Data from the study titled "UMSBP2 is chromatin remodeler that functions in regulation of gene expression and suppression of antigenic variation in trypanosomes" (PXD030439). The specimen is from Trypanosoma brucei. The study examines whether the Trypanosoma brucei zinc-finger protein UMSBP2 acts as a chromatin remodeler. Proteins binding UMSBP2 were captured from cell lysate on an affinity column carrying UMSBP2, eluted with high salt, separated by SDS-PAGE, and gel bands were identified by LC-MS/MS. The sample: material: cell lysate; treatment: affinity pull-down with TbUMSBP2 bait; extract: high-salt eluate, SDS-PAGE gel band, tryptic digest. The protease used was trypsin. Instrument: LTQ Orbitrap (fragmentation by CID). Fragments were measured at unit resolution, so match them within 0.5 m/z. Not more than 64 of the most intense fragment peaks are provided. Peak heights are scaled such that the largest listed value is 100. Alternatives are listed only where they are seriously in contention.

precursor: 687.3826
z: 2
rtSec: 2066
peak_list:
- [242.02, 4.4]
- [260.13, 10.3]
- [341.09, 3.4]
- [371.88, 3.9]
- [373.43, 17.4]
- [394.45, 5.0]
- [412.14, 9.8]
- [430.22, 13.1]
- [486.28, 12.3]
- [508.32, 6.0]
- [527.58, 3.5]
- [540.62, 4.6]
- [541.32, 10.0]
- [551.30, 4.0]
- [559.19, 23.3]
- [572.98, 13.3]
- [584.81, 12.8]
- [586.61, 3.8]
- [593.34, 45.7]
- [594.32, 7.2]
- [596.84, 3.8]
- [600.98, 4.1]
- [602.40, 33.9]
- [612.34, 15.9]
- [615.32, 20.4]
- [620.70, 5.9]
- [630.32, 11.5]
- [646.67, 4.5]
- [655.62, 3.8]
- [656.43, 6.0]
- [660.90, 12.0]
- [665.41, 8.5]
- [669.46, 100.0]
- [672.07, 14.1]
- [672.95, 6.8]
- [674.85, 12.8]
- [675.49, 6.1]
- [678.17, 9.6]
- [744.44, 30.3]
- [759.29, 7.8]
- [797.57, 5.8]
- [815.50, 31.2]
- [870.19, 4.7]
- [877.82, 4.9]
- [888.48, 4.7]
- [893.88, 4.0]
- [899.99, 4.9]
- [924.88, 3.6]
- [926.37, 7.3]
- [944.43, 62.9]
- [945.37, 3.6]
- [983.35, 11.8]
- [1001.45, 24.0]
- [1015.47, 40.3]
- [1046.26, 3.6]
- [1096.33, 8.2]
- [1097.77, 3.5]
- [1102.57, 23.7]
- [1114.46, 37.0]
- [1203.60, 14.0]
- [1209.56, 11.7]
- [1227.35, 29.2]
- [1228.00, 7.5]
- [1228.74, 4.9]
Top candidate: GLTSAEAEELLLK, probability 99%
Mods: none; Molecular formula: C60H104N14O22; Theoretical neutral mass: 1372.7450 Da; Matched intensity: 57%; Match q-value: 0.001; Precursor neutral mass: 1372.751 Da; Residues whose order the peaks leave open: G1-L2, L12-K13
Matched peaks: 944.43 y8, 593.34 y11-H2O^2+, 1015.47 y9, 1114.46 b11, 602.40 y11^2+, 815.50 y7, 744.44 y6, 1001.45 b10, 1102.57 y10, 559.19 b6, 615.32 y5, 1203.60 y11, 430.22 b5, 486.28 y4, 983.35 b10-H2O, 1209.56 b12-H2O, 630.32 b7, 260.13 y2, 412.14 b5-H2O, 678.17 prec-H2O^2+, 759.29 b8, 926.37 y8-H2O, 508.32 y9^2+, 945.37 y8 iso1, 341.09 b4-H2O